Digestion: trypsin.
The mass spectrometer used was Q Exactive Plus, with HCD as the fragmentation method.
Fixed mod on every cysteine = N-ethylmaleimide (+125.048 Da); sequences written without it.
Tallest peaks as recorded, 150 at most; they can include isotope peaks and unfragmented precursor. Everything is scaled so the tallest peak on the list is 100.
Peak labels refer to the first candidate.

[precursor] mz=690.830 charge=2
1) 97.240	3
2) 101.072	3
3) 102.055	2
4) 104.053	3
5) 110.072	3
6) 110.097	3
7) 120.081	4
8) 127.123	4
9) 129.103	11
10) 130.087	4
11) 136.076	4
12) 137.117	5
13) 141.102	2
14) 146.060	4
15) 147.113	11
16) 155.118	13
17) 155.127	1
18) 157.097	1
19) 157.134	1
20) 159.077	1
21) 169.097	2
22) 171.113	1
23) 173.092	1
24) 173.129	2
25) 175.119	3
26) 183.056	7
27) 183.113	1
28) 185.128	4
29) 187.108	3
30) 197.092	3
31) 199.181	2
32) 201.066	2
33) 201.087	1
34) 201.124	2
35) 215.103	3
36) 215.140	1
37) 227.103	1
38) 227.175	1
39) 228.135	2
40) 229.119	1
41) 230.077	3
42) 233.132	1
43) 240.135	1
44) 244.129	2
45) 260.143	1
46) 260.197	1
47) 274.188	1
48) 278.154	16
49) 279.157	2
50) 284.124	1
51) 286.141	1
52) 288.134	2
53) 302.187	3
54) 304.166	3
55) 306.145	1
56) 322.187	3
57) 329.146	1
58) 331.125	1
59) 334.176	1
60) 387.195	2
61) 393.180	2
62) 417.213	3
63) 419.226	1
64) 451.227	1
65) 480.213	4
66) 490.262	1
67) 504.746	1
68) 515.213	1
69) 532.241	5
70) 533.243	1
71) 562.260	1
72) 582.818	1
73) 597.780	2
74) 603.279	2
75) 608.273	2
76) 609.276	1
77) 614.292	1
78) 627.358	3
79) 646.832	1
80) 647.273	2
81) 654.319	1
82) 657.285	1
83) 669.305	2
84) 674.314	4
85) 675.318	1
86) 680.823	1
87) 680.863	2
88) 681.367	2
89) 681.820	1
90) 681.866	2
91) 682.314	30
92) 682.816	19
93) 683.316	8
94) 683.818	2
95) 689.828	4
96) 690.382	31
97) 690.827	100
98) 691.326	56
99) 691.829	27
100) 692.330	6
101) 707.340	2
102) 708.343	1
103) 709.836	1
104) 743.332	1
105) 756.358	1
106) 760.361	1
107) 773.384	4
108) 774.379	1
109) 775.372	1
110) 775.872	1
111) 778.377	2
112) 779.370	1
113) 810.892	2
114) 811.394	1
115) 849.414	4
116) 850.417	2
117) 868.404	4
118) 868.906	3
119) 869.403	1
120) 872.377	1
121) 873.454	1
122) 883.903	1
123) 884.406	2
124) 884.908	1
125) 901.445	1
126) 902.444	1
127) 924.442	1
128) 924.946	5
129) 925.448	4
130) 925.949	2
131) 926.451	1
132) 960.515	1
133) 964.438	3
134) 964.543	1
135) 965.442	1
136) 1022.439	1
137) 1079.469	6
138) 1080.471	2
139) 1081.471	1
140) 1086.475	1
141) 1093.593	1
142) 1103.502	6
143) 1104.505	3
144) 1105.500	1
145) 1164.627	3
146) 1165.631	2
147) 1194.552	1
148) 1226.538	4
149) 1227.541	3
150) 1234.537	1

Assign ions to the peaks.
101.07 [immonium Q]; 104.05 [immonium M]; 120.08 [immonium F]; 127.12 [a1]; 129.10 [y1-H2O]; 130.09 [y1-NH3]; 147.11 [y1]; 155.12 [b1]; 171.11 [internal-AV]; 228.14 [internal-VQ]; 260.14 [y2-H2O]; 274.19 [a2]; 278.15 [y2]; 279.16 [y2 isotope]; 302.19 [b2]; 329.15 [b6-NH3 2+]; 331.13 [internal-QSD]; 387.20 [b7 2+]; 393.18 [y3]; 417.21 [b3]; 451.23 [b8 2+]; 480.21 [y4]; 515.21 [b4-NH3]; 532.24 [b4]; 533.24 [b4 isotope]; 603.28 [b5]; 608.27 [y5]; 609.28 [y5 isotope]; 657.29 [b6-NH3]; 674.31 [b6]; 675.32 [b6 isotope]; 682.31 [parent-NH3 2+]; 682.82 [parent-NH3 2+ isotope]; 683.32 [parent-NH3 2+ 2nd isotope]; 683.82 [parent-NH3 2+ 3rd isotope]; 690.83 [parent 2+]; 691.33 [parent 2+ isotope]; 691.83 [parent 2+ 2nd isotope]; 692.33 [parent 2+ 3rd isotope]; 707.34 [y6]; 708.34 [y6 isotope]; 756.36 [b7-NH3]; 760.36 [y7-H2O]; 773.38 [b7]; 778.38 [y7]; 849.41 [y8]; 850.42 [y8 isotope]; 901.45 [b8]; 902.44 [b8 isotope]; 964.44 [y9]; 965.44 [y9 isotope]; 1079.47 [y10]; 1080.47 [y10 isotope]; 1081.47 [y10 2nd isotope]; 1086.48 [b10-NH3]; 1103.50 [b10]; 1104.51 [b10 isotope]; 1105.50 [b10 2nd isotope]; 1226.54 [y11]; 1227.54 [y11 isotope]; 1234.54 [b11]

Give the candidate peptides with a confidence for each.
[+26.0157]-KFDDAAVQSDMK
Confidence: 90%
Alternative assignments: n/a